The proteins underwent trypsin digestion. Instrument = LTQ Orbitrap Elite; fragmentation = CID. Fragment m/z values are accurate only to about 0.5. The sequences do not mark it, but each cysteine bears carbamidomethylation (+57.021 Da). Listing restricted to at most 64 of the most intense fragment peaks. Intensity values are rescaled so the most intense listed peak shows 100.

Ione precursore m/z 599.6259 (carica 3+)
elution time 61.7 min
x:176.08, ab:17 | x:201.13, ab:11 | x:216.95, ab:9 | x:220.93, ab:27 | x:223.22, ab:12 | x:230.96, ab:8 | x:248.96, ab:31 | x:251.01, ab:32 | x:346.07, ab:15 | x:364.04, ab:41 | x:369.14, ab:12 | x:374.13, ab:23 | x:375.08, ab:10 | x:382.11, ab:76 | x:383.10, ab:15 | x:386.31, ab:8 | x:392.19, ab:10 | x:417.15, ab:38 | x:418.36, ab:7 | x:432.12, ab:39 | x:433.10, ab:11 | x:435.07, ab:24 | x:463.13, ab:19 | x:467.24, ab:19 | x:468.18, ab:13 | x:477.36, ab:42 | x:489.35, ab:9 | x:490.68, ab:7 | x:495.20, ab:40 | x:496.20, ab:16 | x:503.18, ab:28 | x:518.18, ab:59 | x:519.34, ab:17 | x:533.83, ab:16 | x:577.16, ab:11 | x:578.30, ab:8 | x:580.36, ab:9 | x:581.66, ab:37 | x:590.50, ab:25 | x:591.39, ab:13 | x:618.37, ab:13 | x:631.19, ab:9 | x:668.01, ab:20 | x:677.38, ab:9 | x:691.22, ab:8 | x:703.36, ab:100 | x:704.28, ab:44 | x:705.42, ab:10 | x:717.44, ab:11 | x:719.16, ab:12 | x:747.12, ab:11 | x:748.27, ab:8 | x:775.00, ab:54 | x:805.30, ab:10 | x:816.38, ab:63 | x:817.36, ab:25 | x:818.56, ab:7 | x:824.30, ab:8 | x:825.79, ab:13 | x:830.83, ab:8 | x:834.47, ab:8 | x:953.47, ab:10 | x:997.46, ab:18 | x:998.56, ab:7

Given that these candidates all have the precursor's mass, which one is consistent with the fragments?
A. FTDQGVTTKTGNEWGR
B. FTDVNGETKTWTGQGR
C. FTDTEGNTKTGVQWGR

FTDVNGETKTWTGQGR (B). Compare the matched b and y ions: 7 for A, 15 for B and 7 for C.

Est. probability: 99%
What each peak is:
m/z 417.15: y4
m/z 518.18: y5
m/z 704.28: y6
m/z 805.30: y7
m/z 467.24: y8^2+
m/z 668.01: y12^2+
m/z 717.44: y13^2+
m/z 775.00: y14^2+
m/z 825.79: y15^2+
m/z 248.96: b2
m/z 364.04: b3
m/z 463.13: b4
m/z 577.16: b5
m/z 691.22: b12^2+
m/z 719.16: b13^2+
m/z 230.96: b2-18
m/z 346.07: b3-18
m/z 631.19: b11-18^2+
m/z 519.34: y5 13C
m/z 705.42: y6 13C